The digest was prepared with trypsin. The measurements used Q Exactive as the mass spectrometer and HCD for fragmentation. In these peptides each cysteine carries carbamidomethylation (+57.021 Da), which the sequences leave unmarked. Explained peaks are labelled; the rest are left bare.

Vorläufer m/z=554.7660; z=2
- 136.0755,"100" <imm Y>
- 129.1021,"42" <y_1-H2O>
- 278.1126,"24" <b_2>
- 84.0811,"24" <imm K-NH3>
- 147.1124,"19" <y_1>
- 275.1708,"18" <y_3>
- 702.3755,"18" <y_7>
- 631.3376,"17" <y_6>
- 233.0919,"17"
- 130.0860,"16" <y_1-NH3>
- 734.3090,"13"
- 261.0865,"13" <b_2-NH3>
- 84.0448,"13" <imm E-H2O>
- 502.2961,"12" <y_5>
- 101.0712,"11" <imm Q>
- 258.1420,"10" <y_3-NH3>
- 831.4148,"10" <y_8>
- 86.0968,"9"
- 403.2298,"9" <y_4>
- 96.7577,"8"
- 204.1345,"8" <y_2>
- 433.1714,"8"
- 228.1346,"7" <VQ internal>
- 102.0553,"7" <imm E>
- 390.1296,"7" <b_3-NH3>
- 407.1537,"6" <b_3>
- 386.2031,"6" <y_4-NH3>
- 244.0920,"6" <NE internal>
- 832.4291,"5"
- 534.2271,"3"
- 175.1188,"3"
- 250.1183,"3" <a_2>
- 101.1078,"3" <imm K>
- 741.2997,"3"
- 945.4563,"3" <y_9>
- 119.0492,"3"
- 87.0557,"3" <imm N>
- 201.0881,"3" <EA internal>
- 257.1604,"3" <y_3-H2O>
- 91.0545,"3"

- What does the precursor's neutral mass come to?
  1107.517 Da, found by subtracting 1.00728 from the m/z and multiplying the difference by 2.

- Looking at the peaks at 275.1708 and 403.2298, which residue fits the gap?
  It works out to 128.0590, which fits glutamine (Q) (residue mass 128.0586).

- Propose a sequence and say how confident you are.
  YNEAEVQAGK 99%